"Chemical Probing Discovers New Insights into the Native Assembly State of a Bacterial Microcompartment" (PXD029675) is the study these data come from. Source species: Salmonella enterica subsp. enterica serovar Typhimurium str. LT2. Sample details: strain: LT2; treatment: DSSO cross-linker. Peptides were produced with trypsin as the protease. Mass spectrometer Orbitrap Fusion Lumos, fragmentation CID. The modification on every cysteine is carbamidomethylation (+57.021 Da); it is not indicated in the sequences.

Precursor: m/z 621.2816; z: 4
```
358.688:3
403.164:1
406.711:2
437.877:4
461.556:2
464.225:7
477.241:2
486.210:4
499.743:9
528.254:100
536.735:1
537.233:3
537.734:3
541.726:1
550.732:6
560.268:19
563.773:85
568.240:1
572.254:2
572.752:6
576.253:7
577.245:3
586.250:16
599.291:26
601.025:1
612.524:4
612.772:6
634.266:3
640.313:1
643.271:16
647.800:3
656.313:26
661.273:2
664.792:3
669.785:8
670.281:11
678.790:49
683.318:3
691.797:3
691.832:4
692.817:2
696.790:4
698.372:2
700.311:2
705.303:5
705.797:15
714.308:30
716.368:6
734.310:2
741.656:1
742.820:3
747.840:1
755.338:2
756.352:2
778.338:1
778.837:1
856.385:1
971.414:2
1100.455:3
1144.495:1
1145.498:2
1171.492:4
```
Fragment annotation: 528.254 y10++ | 563.773 y11++ | 678.790 b12++ | 714.308 b13++ | 656.313 y13++ | 599.291 y12++ | 643.271 b11++ | 586.250 b10++ | 705.797 b13-NH3++ | 670.281 b12-NH3++ | 499.743 y9++ | 669.785 b12-H2O++ | 464.225 y8++ | 550.732 b9++ | 705.303 b13-H2O++ | 691.832 y14++ | 486.210 b8++ | 1171.492 b10+ | 437.877 y13+++ | 742.820 b14++ | 647.800 y13-NH3++ | 634.266 b11-H2O++ | 577.245 b10-H2O++ | 683.318 y14-NH3++ | 1100.455 b9+ | 461.556 y14+++ | 756.352 y15++ | 406.711 y7++ | 1145.498 b22-H2O++ | 734.310 b14-NH3++ | 698.372 y6+ | 755.338 b6+ | 971.414 b8+ | 747.840 y15-NH3++ | 778.837 b15++ iso1 | 541.726 b9-H2O++ | 778.338 b15++ | 640.313 b5+ | 856.385 b7+
Suggested sequence: LEM[Oxidation]HIDTDEANAAGADNPHAFAR (prob. 98%)
Modified residues: oxidation on M3
Theoretical neutral mass: 2481.0979 Da
Precursor error: -0.2 ppm
Explained intensity: 85%
Cleavages seen: 13 of 22
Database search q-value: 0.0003
Order not fixed by the main ion series: L1-I5, P18-R23